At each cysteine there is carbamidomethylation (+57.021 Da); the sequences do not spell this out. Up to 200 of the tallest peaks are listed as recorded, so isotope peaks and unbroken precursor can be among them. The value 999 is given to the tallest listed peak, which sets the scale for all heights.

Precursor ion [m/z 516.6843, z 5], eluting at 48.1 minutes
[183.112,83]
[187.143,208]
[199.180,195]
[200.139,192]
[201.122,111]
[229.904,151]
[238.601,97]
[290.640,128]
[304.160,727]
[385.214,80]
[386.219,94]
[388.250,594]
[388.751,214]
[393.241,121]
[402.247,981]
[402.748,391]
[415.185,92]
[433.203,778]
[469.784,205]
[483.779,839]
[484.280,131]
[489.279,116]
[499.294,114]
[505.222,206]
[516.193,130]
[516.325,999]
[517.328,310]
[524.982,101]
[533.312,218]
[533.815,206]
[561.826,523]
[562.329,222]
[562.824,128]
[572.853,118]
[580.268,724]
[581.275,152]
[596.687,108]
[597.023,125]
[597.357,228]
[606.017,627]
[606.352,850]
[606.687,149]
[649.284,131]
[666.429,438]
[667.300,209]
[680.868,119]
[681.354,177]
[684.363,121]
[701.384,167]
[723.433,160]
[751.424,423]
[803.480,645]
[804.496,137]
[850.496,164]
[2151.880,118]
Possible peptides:
- LIRPVSHYVGPPVRPFPSFEER: 0.90
Mods: none
Formula: C121H183N33O30
Share of listed intensity explained: 59%
Bonds covered: 10 of 21
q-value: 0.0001
Protein: Citrate synthase (TGGT1_263130, S7WDG5)
Location: 585-606
Species: Toxoplasma gondii
Observed mass: 2578.385 Da
Explained peaks: a2 199.180 | y4^2 290.640 | y2 304.160 | b7-H2O^2 393.241 | b7^2 402.247 | b7^2 M+1 402.748 | y3 433.203 | b8^2 483.779 | b8^2 M+1 484.280 | b9^2 533.312 | b9^2 M+1 533.815 | b10^2 561.826 | b10^2 M+1 562.329 | y4 580.268 | y4 M+1 581.275 | b16^3 606.017 | b16^3 M+1 606.352 | b16^3 M+2 606.687 | b6 666.429 | y5 667.300 | b7 803.480

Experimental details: Sample organism: Toxoplasma gondii GT1. The sample was digested using trypsin. Acquisition instrument: Q Exactive Plus.